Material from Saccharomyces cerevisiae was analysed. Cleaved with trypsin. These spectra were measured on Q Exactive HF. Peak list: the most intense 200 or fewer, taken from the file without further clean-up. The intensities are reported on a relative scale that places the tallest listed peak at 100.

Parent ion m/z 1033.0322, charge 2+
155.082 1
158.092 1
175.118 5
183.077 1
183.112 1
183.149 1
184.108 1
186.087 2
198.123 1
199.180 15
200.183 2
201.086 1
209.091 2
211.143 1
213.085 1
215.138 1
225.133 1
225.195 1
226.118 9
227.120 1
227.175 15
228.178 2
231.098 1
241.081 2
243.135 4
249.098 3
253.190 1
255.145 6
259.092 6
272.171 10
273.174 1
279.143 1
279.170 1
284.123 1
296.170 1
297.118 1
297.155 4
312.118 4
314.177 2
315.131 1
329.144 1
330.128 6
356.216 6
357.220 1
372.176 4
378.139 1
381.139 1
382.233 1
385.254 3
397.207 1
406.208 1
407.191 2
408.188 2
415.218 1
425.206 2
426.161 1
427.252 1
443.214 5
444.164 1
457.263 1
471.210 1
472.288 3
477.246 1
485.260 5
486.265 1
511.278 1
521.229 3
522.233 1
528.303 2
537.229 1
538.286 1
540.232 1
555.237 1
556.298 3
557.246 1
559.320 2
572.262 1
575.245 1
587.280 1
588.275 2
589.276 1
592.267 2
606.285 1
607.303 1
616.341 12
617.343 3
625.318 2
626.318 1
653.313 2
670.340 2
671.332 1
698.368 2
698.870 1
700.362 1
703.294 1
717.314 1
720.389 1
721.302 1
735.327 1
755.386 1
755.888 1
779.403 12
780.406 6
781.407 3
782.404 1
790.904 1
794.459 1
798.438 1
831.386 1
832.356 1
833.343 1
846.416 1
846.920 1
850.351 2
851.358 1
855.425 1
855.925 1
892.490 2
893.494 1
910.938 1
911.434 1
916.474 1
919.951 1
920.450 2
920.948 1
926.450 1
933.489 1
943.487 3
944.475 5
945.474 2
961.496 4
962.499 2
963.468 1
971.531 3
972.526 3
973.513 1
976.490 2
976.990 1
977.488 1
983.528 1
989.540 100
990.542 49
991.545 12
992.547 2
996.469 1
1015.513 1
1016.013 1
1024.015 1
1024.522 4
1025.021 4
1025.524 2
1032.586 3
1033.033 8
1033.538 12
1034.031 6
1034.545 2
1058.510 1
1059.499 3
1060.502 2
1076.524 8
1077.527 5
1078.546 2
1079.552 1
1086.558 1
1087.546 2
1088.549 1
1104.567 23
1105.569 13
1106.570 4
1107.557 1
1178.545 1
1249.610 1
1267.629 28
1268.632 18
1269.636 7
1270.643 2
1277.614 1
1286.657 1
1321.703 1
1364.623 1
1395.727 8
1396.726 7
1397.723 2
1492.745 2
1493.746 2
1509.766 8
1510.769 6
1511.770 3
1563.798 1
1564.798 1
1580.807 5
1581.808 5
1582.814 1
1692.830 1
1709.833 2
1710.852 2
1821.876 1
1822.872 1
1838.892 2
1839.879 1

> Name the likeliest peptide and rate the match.
LLEEANKYDPIYGSSLPR (prob. 0.99)

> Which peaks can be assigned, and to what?
158.092 y1-NH3
175.118 y1
183.077 int. EA-H2O
183.149 int. PI-CO
186.087 int. AN
199.180 a2
200.183 a2 iso1
201.086 int. EA
211.143 int. PI
213.085 int. DP
215.138 int. LE-CO
227.175 b2
228.178 b2 iso1
231.098 int. EE-CO
241.081 int. EE-H2O
243.135 int. LE
255.145 y2-NH3
259.092 int. EE
272.171 y2
273.174 y2 iso1
297.118 int. EAN-H2O
312.118 int. EEA-H2O
315.131 int. EAN
330.128 int. EEA
356.216 b3
357.220 b3 iso1
372.176 int. LEE
385.254 y3
406.208 int. NKY
407.191 int. KYD
443.214 int. LEEA
457.263 a4
472.288 y4
477.246 int. ANKY
485.260 b4
486.265 b4 iso1
528.303 a5
538.286 b5-H2O
556.298 b5
559.320 y5
616.341 y6
617.343 y6 iso1
625.318 y11-H2O++
653.313 b6-NH3
670.340 b6
698.368 y12++
698.870 y12++ iso1
755.386 y13++
755.888 y13++ iso1
779.403 y7
780.406 y7 iso1
781.407 y7 iso2
782.404 y7 iso3
790.904 y14++
798.438 b7
846.416 y15-H2O++
846.920 y15-NH3++
855.425 y15++
855.925 y15++ iso1
892.490 y8
893.494 y8 iso1
910.938 y16-H2O++
911.434 y16-NH3++
919.951 y16++
920.450 y16++ iso1
920.948 y16++ iso2
943.487 b8-H2O
944.475 b8-NH3
945.474 b8-NH3 iso1
961.496 b8
962.499 b8 iso1
971.531 y9-H2O
972.526 y9-H2O iso1
976.490 y17++
976.990 y17++ iso1
977.488 y17++ iso2
989.540 y9
990.542 y9 iso1
991.545 y9 iso2
992.547 y9 iso3
1024.522 prec-NH3++
1025.021 prec-NH3++ iso1
1025.524 prec-NH3++ iso2
1033.033 prec++
1033.538 prec++ iso1
1034.031 prec++ iso2
1058.510 b9-H2O
1059.499 b9-NH3
1060.502 b9-NH3 iso1
1076.524 b9
1077.527 b9 iso1
1086.558 y10-H2O
1087.546 y10-NH3
1088.549 y10-NH3 iso1
1104.567 y10
1105.569 y10 iso1
1106.570 y10 iso2
1249.610 y11-H2O
1267.629 y11
1268.632 y11 iso1
1269.636 y11 iso2
1270.643 y11 iso3
1286.657 b11
1395.727 y12
1396.726 y12 iso1
1397.723 y12 iso2
1492.745 y13-NH3
1493.746 y13-NH3 iso1
1509.766 y13
1510.769 y13 iso1
1511.770 y13 iso2
1580.807 y14
1581.808 y14 iso1
1582.814 y14 iso2
1692.830 y15-NH3
1709.833 y15
1821.876 y16-NH3
1822.872 y16-NH3 iso1
1838.892 y16